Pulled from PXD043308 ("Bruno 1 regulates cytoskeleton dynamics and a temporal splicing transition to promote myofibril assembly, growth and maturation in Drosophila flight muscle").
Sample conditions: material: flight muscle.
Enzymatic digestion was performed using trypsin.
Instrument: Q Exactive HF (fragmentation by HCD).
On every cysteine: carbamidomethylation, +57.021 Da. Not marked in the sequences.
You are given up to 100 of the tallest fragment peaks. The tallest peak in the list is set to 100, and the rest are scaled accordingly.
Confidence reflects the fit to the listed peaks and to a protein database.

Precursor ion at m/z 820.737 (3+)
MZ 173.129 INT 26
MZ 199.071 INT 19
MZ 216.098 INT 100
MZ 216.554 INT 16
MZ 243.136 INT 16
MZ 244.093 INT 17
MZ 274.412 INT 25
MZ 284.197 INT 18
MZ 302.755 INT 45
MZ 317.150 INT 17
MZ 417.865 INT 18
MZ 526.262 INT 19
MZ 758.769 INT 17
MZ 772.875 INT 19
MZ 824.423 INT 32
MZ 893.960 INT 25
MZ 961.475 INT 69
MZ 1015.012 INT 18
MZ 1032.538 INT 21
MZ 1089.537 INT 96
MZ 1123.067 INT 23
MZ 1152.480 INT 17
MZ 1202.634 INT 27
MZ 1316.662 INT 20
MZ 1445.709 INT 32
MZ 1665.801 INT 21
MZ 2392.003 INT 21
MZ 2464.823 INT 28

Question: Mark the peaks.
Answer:
- 199.071: b2-NH3
- 216.098: b2
- 243.136: internal LE
- 244.093: internal EN
- 317.150: b3
- 526.262: y4
- 824.423: y7
- 893.960: y16^2
- 961.475: y8
- 1015.012: y18^2
- 1032.538: y9
- 1089.537: y10
- 1123.067: y20^2
- 1202.634: y11
- 1316.662: y12
- 1445.709: y13

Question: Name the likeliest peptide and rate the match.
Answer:
#1 SQTDLELEVENLGAHLNAYTSR: near certain, 99%

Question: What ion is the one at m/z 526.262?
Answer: The peak at m/z 526.262 belongs to y4, i.e. the last 4 residues (YTSR), charge 1+.

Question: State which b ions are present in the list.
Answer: b2 and b3.

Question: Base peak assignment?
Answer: The ion observed at m/z 216.098 is b2. It represents the first 2 residues (SQ), charge 1+.